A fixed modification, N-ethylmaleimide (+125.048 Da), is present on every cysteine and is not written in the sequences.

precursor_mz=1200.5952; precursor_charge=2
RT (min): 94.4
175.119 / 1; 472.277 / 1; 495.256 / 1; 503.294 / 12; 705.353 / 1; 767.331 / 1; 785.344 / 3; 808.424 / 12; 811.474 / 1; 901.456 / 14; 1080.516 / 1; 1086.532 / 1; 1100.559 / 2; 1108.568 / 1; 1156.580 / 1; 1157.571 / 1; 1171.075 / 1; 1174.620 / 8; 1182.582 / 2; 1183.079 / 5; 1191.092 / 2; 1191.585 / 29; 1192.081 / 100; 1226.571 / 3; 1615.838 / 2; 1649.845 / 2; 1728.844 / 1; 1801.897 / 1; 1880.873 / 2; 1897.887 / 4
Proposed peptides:
1. QIAGNDADVNLDALRESDLQSR	probable
Molecular formula: C97H162N32O39; Theoretical neutral mass: 2399.1677 Da; Precursor error: +3.4 ppm; Explained intensity: 88%; Neutral mass: 2399.176 Da
What each peak is:
175.12	y(1)
503.29	y(4)
705.35	y(6)
767.33	b(8)-H2O
785.34	b(8)
808.42	y(14)++
901.46	y(16)++
1174.62	y(10)
1191.59	prec-H2O++
1192.08	prec-NH3++
1226.57	b(12)
1615.84	y(14)
1801.90	y(16)
1880.87	b(18)-NH3
1897.89	b(18)

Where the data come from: Species: Drosophila melanogaster. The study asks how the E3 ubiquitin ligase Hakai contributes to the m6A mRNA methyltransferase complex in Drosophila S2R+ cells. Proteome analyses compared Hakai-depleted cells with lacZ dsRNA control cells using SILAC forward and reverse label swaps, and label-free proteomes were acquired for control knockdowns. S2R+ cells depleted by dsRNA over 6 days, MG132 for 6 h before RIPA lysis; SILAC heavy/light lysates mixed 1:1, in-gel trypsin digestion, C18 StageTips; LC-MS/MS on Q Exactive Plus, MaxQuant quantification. Sample conditions: strain: S2R+; material: cells; silac mix: Hakai knockdown (heavy) vs lacZ control knockdown (light), forward. The peptides come from proteins digested with trypsin. Spectra were recorded on Q Exactive Plus using HCD fragmentation.